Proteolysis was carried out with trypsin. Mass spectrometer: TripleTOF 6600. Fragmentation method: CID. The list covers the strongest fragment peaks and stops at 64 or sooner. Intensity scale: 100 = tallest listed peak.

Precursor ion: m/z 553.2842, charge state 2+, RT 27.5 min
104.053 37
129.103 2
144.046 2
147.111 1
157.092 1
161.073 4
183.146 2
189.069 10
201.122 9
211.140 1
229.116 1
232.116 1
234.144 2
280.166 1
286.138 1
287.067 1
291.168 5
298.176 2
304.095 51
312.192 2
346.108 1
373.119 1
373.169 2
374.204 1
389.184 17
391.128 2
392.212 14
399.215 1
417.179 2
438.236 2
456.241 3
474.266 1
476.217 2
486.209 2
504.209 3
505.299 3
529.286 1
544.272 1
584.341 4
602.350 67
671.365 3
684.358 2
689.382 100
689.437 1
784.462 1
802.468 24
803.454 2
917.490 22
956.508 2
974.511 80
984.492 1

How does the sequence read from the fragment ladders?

Precursor m/z = 553.2842, charge = 2+, neutral mass = 1104.554 Da.

y ladder (C-terminus first), start = water + proton (19.018):
y1 147.111: +128.093 = K
y2 234.144: +87.033 = S
y3 291.168: +57.024 = G
y4 392.212: +101.044 = T
y5 505.299: +113.087 = L/I
y6 602.350: +97.051 = P
y7 689.382: +87.032 = S
y8 802.468: +113.086 = L/I
y9 917.490: +115.022 = D
y10 974.511: +57.021 = G
Last y ion to whole peptide (MH+): 131.05 = M

The b ladder begins at 1.007 (a proton) and is read from the N-terminus:
b2 189.069: +188.062 = a gap that fits G + M, or S + T (order open)
b3 304.095: +115.026 = D
b4 417.179: +113.084 = L/I
b5 504.209: +87.030 = S

The matching peptide is MGDISPLTGSK; 1104.549 Da is its calculated mass. The steps do not tell L from I, so the letters chosen there are not shown by the ladders.

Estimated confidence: 0.99
Fragment matches: 147.111 y_1, 234.144 y_2, 291.168 y_3, 392.212 y_4, 505.299 y_5, 602.350 y_6, 689.382 y_7, 802.468 y_8, 917.490 y_9, 974.511 y_10, 189.069 b_2, 304.095 b_3, 417.179 b_4, 504.209 b_5, 129.103 y_1-H2O, 374.204 y_4-H2O, 584.341 y_6-H2O, 671.365 y_7-H2O, 784.462 y_8-H2O, 956.508 y_10-H2O, 161.073 a_2, 389.184 a_4, 476.217 a_5, 544.272 prec-H2O++, 201.122 int. IS, 229.116 int. DI, 280.166 int. ISP-H2O, 286.138 int. GDI, 298.176 int. ISP, 312.192 int. PLT, 373.169 int. GDIS, 456.241 int. PLTGS, 104.053 imm. M